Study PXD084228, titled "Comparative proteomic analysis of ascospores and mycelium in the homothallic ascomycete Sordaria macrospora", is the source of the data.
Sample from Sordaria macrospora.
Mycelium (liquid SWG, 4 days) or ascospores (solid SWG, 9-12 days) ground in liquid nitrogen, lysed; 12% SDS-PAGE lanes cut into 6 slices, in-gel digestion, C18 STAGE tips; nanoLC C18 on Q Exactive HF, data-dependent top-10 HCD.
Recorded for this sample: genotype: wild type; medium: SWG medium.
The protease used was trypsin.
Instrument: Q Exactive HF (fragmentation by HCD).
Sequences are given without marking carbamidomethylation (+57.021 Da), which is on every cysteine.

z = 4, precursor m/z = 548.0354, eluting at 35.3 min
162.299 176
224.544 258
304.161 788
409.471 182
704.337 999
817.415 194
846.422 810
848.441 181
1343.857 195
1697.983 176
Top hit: RPYTEGLGLENIGLEKDER
Estimated confidence: uncertain, 60%
Runners-up: anything else - uncertain, 40%
Assignments:
304.161,y2
846.422,y7
704.337,b6
817.415,b7